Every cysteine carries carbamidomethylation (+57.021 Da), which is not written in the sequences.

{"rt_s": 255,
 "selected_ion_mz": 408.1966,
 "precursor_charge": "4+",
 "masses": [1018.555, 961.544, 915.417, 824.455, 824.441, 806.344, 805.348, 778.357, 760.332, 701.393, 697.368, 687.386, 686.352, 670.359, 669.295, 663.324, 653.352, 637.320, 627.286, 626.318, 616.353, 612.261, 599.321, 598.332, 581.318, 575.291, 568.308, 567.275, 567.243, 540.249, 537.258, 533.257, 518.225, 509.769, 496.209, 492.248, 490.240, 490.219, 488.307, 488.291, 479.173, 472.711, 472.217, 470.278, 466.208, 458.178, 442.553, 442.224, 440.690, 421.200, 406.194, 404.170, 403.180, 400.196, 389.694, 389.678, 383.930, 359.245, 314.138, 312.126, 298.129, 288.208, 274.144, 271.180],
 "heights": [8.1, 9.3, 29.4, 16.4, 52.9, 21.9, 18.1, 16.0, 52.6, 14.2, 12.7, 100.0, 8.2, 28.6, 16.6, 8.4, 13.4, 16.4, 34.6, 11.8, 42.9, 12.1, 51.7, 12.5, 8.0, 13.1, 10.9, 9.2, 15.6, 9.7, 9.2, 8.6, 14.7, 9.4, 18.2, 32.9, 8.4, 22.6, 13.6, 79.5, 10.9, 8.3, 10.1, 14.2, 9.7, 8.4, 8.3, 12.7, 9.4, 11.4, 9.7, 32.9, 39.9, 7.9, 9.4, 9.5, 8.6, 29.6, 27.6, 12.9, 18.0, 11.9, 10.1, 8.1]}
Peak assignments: [(288.208, "y2 +LR"), (359.245, "y3 +A"), (488.291, "y4 +E"), (616.353, "y5 +Q"), (687.386, "y6 +A"), (824.441, "y7 +H"), (509.769, "y9^2+ +GH"), (404.170, "b3 +CKD"), (612.261, "b5 +AH"), (669.295, "b6 +G"), (806.344, "b7 +H"), (472.217, "b8^2+ +H"), (271.180, "y2-NH3"), (470.278, "y4-H2O"), (598.332, "y5-H2O"), (599.321, "y5-NH3"), (670.359, "y6-NH3"), (458.178, "b4-NH3"), (778.357, "a7"), (466.208, "internal HAQE")]
Peptide: CKDAHGHHAQEALR (almost certain)
Chemical formula: C66H104N26O21S | Calculated monoisotopic mass: 1628.7590 Da | Share of listed intensity explained: 46% | Backbone bonds with an ion: 9 of 13 | Observed mass: 1628.757 Da | Order taken from the database: C1-D3, A4-H5, L13-R14

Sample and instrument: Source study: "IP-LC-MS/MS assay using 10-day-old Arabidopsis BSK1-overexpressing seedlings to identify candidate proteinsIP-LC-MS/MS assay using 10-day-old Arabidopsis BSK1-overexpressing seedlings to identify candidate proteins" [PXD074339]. The biological material was derived from Arabidopsis thaliana. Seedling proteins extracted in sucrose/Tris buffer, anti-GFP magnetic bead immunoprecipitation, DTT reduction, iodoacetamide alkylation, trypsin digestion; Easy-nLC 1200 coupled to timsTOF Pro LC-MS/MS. Protein digestion was performed with trypsin. For these measurements the instrument was timsTOF Pro and fragmentation was done by CID.